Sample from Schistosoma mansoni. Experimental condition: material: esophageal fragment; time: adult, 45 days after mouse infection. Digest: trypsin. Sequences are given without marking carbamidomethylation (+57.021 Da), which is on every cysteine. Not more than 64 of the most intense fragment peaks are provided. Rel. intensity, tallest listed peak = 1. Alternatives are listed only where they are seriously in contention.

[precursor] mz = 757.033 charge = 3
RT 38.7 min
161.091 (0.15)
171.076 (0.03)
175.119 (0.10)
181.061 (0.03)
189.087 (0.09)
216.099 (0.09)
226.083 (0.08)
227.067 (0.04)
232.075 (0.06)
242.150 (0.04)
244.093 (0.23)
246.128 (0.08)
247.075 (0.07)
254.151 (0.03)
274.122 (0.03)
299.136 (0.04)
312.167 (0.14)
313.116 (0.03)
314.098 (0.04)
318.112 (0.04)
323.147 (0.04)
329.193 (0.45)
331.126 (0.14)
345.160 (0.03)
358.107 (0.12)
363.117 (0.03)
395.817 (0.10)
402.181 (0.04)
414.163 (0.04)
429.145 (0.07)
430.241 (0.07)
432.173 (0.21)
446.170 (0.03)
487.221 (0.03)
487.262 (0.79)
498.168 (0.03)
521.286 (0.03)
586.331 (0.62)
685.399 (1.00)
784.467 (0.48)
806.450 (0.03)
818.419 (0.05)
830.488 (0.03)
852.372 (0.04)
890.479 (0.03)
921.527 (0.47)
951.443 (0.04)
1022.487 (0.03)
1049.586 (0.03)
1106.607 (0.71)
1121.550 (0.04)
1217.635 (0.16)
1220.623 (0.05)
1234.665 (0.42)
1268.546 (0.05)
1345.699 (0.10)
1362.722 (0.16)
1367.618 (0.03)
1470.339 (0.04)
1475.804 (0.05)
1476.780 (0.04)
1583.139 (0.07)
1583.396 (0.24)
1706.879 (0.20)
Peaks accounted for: y1 +R 175.119, y3 +PG 329.193, y4 +T 430.241, y5 +G 487.262, y6 +V 586.331, y7 +V 685.399, y8 +V 784.467, y9 +H 921.527, y10 +Q 1049.586, y11 +G 1106.607, y12 +Q 1234.665, y13 +Q 1362.722, y14 +L 1475.804, y15²⁺ +C 818.419, y16 +A 1706.879, b2 +TS 189.087, b4 +QD 432.173, y3-NH3 312.167, y12-NH3 1217.635, y13-NH3 1345.699, b2-H2O 171.076, b3-H2O 299.136, b4-H2O 414.163, a2 161.091, int SQ 216.099, int AC 232.075, int LQ 242.150, int QD 244.093, int CL-CO 246.128, int DM 247.075, int CL 274.122, int SQD-H2O 313.116, int DMA 318.112, int GQH 323.147, int SQD 331.126, int ACL 345.160, int MAC 363.117, int CLQ 402.181, int QDMA 446.170
Leading candidate: TSQDMACLQQGQHVVVGTPGR
Certainty: 99%
Other contenders: n/a
Modifications: only the fixed ones
Elemental formula: C92H153N31O32S2
Monoisotopic mass: 2268.0739 Da
Bonds covered: 17 of 20
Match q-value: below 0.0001
Protein match: RNA helicase (G4LXB6)